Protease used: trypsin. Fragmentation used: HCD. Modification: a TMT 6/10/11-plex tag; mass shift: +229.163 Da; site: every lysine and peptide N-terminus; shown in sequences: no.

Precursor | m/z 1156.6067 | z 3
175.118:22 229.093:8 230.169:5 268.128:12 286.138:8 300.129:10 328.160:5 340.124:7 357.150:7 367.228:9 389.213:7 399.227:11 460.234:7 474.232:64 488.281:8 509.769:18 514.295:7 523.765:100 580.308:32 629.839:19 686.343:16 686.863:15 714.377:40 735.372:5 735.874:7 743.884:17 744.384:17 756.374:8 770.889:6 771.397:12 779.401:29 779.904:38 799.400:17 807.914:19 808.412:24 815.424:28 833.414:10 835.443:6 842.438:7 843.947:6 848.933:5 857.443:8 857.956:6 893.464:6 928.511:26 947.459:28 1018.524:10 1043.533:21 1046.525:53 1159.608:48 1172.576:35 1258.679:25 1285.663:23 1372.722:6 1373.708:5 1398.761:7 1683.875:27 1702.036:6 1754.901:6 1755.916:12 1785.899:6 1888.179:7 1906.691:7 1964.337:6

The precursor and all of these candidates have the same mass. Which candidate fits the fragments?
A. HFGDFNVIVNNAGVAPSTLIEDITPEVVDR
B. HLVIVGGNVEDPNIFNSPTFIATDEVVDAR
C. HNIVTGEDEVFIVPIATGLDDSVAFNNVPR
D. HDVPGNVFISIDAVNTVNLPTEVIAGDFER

A. Counting the matched b and y ions gives 30 for A, 2 for B, 5 for C and 2 for D.

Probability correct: 90%
Labelled peaks:
mz,ion
523.765,b7 2+
474.232,b6 2+
1046.525,b7
1159.608,b8
714.377,y6
779.904,b12 2+ isotope
1172.576,y10
580.308,b8 2+
779.401,b12 2+
815.424,y7
947.459,b6
1683.875,y15
928.511,y8
1258.679,b9
808.412,b13 2+ isotope
1285.663,y11
175.118,y1
1043.533,y9
629.839,b9 2+
807.914,b13 2+
799.400,b13-NH3 2+
744.384,b11 2+ isotope
743.884,b11 2+
686.343,b4
686.863,b10 2+
1755.916,y16 isotope
268.128,internal PST-H2O
300.129,internal NNA
833.414,b5
1018.524,a7
367.228,b1
229.093,internal NN
857.443,b14 2+
286.138,internal PST
488.281,y4
357.150,internal NNAG
514.295,b2
735.874,b11-NH3 2+ isotope
842.438,y15 2+
389.213,y3
1372.722,b10
1754.901,y16
770.889,b12-NH3 2+
848.933,b14-NH3 2+
328.160,internal VNN
230.169,cleaved tag
735.372,b11-NH3 2+